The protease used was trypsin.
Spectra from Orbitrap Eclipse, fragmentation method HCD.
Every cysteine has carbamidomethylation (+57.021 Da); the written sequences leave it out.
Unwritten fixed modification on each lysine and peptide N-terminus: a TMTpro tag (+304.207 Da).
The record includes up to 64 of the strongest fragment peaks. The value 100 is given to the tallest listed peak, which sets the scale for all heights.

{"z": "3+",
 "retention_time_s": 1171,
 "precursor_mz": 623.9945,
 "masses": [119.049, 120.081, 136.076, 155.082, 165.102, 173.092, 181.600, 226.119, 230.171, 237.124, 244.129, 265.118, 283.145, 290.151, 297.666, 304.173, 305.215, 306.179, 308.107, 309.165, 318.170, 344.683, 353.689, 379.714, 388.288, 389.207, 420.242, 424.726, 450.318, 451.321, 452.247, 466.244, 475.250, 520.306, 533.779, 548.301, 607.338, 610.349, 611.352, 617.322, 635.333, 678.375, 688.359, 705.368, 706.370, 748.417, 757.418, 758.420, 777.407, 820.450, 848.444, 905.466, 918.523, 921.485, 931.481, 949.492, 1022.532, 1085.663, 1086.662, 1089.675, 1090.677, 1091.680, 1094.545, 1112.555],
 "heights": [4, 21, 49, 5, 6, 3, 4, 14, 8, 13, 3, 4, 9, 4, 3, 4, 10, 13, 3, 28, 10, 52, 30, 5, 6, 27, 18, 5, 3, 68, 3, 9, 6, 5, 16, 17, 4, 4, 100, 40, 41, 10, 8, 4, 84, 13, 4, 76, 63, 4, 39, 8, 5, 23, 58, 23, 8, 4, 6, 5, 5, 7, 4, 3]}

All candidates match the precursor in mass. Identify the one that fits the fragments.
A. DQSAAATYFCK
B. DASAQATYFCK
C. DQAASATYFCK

A, namely DQSAAATYFCK. The number of matched b and y ions is 15 for A, 12 for B and 13 for C.

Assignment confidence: 99%
Ions assigned: {"120.081": "F immonium", "136.076": "Y immonium", "155.082": "AT-H2O internal", "173.092": "AT internal", "226.119": "AAT-H2O internal", "237.124": "TY-CO internal", "244.129": "AAT internal", "265.118": "TY internal", "297.666": "y2-NH3^2+", "305.215": "whole tag", "306.179": "y2^2+", "308.107": "FC internal", "379.714": "y3^2+", "420.242": "b1", "451.321": "y1", "520.306": "a2", "548.301": "b2", "607.338": "a3", "611.352": "y2", "617.322": "b3-H2O", "635.333": "b3", "678.375": "a4", "688.359": "b4-H2O", "706.370": "b4", "758.420": "y3", "777.407": "b5", "820.450": "a6", "848.444": "b6", "921.485": "y4", "931.481": "b7-H2O", "949.492": "b7", "1022.532": "y5", "1094.545": "b8-H2O", "1112.555": "b8"}